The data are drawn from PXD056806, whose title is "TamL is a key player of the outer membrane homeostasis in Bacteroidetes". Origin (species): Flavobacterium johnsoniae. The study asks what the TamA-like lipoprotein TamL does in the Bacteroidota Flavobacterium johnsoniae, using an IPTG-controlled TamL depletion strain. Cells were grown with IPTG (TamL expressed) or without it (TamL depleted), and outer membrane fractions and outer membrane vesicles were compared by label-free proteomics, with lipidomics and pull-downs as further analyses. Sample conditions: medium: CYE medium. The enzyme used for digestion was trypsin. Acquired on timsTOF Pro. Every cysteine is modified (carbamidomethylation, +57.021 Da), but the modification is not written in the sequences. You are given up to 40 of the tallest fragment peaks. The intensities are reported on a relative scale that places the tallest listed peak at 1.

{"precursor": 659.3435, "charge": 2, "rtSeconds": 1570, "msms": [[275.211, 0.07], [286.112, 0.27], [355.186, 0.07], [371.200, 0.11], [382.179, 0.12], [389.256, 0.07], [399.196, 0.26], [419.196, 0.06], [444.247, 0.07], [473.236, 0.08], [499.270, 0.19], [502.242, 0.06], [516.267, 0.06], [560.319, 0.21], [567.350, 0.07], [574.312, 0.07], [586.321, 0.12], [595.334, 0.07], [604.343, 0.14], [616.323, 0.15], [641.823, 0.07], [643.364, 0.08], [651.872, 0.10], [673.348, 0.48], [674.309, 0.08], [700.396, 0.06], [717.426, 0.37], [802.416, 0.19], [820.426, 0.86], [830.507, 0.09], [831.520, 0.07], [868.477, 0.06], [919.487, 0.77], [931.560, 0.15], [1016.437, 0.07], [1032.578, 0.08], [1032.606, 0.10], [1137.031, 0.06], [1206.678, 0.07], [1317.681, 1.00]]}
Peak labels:
* 616.323 = y5
* 673.348 = y6 +G
* 820.426 = y7 +F
* 919.487 = y8 +V
* 1032.578 = y9 +I
* 286.112 = b3 +GNN
* 399.196 = b4 +I
* 502.242 = y4-17
* 802.416 = y7-18
* 382.179 = b4-17
* 371.200 = a4
Candidates, best first:
1. GNNIVFGPDKEK, 0.90
Precursor mass error: -0.0 ppm | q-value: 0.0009 | Protein match: Subtilase family protein (SAMN05444388_101751, A0A1M5H8U8) | Protein positions: 276-287 | Observed mass: 1316.672 Da | Order taken from the database: G1-N3, P8-K12